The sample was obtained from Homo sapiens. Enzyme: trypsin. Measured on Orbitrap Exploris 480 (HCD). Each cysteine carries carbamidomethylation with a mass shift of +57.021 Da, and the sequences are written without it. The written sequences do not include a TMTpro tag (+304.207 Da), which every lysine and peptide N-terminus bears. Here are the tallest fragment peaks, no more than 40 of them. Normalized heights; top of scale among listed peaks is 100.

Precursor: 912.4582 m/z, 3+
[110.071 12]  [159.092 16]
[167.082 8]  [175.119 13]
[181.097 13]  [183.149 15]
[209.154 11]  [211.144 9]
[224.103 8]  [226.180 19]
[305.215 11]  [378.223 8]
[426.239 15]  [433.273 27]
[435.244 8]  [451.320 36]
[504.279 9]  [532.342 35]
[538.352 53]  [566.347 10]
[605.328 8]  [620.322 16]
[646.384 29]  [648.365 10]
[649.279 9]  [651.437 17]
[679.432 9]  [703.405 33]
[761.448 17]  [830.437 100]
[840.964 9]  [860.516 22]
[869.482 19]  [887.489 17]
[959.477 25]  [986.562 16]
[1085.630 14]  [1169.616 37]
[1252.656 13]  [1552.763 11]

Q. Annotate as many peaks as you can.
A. 175.119 is y1 | 504.279 is y4 | 605.328 is y5 | 830.437 is y7 | 959.477 is y8 | 1169.616 is y10 | 433.273 is b2 | 532.342 is b3 | 646.384 is b4 | 703.405 is b5 | 887.489 is b7 | 986.562 is b8 | 1085.630 is b9 | 1252.656 is y11-H3PO4 | 1552.763 is y14-H3PO4 | 869.482 is b7-H2O | 183.149 is internal-PI-CO | 211.144 is internal-PI | 305.215 is tag ion

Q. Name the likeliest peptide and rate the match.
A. GAVNGPSVVGDQT(ph)PIEPQTSIER (confidence 0.99)